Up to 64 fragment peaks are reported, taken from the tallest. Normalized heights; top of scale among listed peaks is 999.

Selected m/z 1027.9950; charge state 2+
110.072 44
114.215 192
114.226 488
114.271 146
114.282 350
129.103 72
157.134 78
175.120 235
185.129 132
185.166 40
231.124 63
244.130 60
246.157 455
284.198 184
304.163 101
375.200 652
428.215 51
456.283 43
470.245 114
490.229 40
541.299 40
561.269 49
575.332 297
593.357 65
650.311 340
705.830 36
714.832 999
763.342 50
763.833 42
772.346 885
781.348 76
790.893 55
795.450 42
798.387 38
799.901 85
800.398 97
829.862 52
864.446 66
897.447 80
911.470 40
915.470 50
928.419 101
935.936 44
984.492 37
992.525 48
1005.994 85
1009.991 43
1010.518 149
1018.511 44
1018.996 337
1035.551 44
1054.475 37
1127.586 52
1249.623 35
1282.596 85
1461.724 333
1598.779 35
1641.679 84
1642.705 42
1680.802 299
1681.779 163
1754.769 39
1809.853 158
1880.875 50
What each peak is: 714.832 y13 2+, 772.346 y14 2+, 375.200 y3, 246.157 y2, 650.311 y12 2+, 1018.996 parent-H2O 2+, 1680.802 b16, 175.120 y1, 284.198 b3, 1809.853 b17, 185.129 b2, 928.419 y8, 1282.596 y12-NH3, 1641.679 y15-NH3, 157.134 a2, 781.348 y7, 829.862 y15 2+, 763.342 y7-H2O, 1880.875 b18, 561.269 y5, 935.936 y17 2+, 763.833 y14-NH3 2+, 490.229 y4, 1754.769 y16-NH3, 705.830 y13-H2O 2+
Peptide call: AIVIDDEGGTRFGYADEAR
Chance of being right: 99%
Mods: none; Chemical formula: C88H135N25O32; Mass error: +2.4 ppm; Bonds covered: 13 of 18; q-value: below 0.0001; Protein: Aldehyde:ferredoxin oxidoreductase, tungsten-containing (aor, Q72CV4); Order not shown by the fragments: A1-I2, G8-R11, G13-Y14

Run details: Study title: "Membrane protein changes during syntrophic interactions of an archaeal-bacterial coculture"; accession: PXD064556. The study covers Nitratidesulfovibrio vulgaris str. Hildenborough and Methanococcus maripaludis S2. Conditions of this sample: material: whole cells; medium: CCMA medium, anaerobic, 37 °C; time: stationary phase. The digesting enzyme was trypsin. Fragmentation by HCD; spectra measured on Orbitrap Exploris 480.